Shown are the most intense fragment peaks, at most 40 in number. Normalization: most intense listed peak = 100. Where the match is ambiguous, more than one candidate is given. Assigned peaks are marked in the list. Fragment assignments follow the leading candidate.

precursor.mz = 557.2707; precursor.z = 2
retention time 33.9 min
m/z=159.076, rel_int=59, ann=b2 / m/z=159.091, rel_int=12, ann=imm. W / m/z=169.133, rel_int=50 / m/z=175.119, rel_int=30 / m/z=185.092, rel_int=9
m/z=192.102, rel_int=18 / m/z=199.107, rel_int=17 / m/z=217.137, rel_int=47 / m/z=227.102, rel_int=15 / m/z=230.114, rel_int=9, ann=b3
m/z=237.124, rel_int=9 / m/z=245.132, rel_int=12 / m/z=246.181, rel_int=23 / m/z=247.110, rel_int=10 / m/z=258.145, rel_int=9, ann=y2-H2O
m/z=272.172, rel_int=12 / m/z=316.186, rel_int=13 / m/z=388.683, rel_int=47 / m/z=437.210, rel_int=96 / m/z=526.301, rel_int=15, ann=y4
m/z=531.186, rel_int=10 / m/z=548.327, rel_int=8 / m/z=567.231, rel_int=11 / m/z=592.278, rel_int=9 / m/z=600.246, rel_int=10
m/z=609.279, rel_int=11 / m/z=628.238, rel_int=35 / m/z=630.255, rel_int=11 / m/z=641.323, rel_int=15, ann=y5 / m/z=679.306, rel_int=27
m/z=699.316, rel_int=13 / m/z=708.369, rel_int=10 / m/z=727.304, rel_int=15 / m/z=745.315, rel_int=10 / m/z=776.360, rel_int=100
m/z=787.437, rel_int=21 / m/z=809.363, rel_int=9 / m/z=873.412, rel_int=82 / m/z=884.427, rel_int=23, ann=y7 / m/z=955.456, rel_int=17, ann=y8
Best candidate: SAAGWDHIEK 0.90
PTMs: none; Calculated monoisotopic mass: 1112.5251 Da; Neutral mass: 1112.527 Da; Residues the ladder does not order: S1-A2, G4-W5, H7-K10

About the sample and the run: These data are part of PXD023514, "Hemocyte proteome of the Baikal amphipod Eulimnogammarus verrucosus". Sample details: organism: Eulimnogammarus verrucosus; material: hemocytes. The proteins were cleaved with trypsin. The instrument was Q Exactive.